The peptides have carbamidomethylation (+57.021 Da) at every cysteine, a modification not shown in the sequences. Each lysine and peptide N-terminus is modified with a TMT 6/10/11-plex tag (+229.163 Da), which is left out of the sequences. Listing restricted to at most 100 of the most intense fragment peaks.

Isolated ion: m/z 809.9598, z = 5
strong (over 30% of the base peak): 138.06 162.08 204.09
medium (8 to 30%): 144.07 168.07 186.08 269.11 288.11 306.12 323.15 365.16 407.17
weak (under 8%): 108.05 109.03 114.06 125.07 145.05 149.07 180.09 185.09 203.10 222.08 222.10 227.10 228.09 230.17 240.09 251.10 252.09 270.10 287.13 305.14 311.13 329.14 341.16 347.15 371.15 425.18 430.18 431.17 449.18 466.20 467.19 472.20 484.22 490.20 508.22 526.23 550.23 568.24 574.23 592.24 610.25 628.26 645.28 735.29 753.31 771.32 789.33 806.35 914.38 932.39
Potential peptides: unknown

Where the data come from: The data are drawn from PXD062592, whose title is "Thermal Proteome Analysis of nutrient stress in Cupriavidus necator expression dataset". The specimen is from Cupriavidus necator H16. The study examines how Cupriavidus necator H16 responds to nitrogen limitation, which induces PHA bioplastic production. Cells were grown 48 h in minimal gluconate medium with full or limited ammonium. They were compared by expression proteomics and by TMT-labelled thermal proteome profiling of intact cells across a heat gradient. Sample details: strain: H16; material: cells. Proteins were proteolysed with trypsin. Tandem mass spectra were obtained on Q Exactive. Charge deconvolution was applied to those fragments whose charge was readable.